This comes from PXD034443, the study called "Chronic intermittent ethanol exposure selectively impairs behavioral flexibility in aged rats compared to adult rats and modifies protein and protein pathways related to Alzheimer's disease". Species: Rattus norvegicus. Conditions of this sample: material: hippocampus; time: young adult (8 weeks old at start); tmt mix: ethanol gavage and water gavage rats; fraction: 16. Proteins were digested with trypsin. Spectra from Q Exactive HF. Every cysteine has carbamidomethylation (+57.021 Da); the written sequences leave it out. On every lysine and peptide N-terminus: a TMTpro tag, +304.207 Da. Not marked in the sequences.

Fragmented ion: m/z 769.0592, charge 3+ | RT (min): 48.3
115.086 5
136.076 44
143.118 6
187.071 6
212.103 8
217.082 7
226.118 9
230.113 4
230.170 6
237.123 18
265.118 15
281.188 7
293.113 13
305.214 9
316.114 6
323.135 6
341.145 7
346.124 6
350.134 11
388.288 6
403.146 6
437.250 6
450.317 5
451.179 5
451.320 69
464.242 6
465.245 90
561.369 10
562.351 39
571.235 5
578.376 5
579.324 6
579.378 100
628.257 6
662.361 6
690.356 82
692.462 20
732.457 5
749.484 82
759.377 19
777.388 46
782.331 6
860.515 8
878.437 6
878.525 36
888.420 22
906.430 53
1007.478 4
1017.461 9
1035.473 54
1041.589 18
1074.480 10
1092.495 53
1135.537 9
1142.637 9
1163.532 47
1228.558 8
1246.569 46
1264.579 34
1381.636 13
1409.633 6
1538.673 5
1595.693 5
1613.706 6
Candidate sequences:
- CPQSEEGATYEGIQK | very high, 99%
Molecular formula: C86[13C]14H159N21[15N]4O34S | Cleavages seen: 13 of 14 | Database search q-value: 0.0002 | Precursor neutral mass: 2304.156 Da | Residues the ladder does not order: P2-Q3
Interpreted peaks:
136.08  immonium Y
187.07  int EG
212.10  int GAT-H2O
217.08  int SE
226.12  int PQ
230.11  int GAT
237.12  int TY-CO
265.12  int TY
293.11  int YE
305.21  cleaved tag
316.11  int EEG
346.12  int SEE
350.13  int YEG
403.15  int SEEG
437.25  a1
451.18  int TYEG
451.32  y1
465.25  b1
561.37  y2-H2O
562.35  y2-NH3
571.24  int PQSEE
579.38  y2
628.26  int PQSEEG
662.36  a3
690.36  b3
692.46  y3
732.46  y4-NH3
749.48  y4
759.38  b4-H2O
777.39  b4
860.52  y5-H2O
878.44  a5
878.53  y5
888.42  b5-H2O
906.43  b5
1007.48  a6
1017.46  b6-H2O
1035.47  b6
1041.59  y6
1074.48  b7-H2O
1092.50  b7
1135.54  a8
1142.64  y7
1163.53  b8
1246.57  b9-H2O
1264.58  b9
1409.63  b10-H2O
1538.67  b11-H2O
1595.69  b12-H2O
1613.71  b12